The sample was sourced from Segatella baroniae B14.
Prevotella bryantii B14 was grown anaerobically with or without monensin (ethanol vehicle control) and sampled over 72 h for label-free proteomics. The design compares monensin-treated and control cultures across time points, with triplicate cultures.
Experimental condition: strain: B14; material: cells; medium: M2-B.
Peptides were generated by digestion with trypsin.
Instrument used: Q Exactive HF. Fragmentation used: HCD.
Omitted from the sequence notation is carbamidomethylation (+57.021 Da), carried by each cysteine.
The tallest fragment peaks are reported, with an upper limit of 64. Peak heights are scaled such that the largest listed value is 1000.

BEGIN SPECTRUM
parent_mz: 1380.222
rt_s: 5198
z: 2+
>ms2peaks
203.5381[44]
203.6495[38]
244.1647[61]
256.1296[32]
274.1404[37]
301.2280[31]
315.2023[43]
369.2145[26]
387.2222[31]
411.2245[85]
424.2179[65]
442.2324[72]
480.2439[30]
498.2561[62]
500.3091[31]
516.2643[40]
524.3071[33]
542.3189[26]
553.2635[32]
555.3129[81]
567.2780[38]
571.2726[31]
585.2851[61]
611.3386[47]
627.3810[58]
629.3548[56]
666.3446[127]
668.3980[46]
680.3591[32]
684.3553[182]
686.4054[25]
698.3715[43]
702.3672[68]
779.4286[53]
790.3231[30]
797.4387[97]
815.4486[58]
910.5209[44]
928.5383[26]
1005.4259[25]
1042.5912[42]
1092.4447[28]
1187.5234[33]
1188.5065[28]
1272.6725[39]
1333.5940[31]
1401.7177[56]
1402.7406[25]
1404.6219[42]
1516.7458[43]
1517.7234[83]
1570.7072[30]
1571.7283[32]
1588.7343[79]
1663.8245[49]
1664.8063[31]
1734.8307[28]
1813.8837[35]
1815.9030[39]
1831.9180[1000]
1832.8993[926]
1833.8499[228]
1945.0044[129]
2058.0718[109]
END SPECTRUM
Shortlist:
1. EISVSSVLLPAFDETETNSIQALAPK (0.99)
Chemical formula: C122H199N29O43 | Monoisotopic mass: 2758.4277 Da | Matched intensity: 48% | Bonds covered: 13 of 25 | Protein: HYDIN/VesB/CFA65-like Ig-like domain-containing protein (PBR_1633, D8DVM6) | Location: 232-257 | Organism: Segatella baroniae | Order not shown by the fragments: E1-S5, S6-V7, T15-E16, T17-I20, Q21-L23, P25-K26
Marked peaks:
mz,ion
244.1647,y(2)
315.2023,y(3)
627.3810,y(6)
1042.5912,y(10)
1272.6725,y(12)
1401.7177,y(13)
1516.7458,y(14)
1663.8245,y(15)
1734.8307,y(16)
1831.9180,y(17)
1945.0044,y(18)
2058.0718,y(19)
516.2643,b(5)
702.3672,b(7)
815.4486,b(8)
928.5383,b(9)
1813.8837,y(17)-H2O
411.2245,b(4)-H2O
498.2561,b(5)-H2O
585.2851,b(6)-H2O
684.3553,b(7)-H2O
797.4387,b(8)-H2O
910.5209,b(9)-H2O
256.1296,int. SVS-H2O
274.1404,int. SVS
387.2222,int. ISVS